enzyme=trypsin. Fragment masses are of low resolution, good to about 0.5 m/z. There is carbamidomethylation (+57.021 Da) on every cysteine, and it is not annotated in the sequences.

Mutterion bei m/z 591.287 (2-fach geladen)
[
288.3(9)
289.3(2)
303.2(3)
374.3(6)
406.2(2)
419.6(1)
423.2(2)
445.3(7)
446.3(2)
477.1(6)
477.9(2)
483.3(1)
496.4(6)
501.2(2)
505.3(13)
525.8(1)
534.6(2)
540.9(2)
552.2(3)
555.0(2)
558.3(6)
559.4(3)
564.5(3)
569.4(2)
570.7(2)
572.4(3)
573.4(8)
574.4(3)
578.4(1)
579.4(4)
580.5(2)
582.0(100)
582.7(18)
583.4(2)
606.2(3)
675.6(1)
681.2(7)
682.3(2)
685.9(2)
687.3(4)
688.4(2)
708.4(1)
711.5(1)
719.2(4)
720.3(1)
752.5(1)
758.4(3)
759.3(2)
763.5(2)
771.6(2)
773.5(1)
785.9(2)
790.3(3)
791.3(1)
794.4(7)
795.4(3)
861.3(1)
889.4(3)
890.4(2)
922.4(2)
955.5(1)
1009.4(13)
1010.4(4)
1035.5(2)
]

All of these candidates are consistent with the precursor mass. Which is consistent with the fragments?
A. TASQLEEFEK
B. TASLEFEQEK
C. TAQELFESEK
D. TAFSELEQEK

A; TASQLEEFEK.

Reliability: 0.99
Marked peaks:
y3 423.2
b5 501.2
y8^2+ 505.3
y4 552.2
prec-H2O^2+ 582.0
y5 681.2
y5 iso1 682.3
y6 794.4
y6 iso1 795.4
b8-NH3 889.4
b8-NH3 iso1 890.4
y7 922.4
y8 1009.4
y8 iso1 1010.4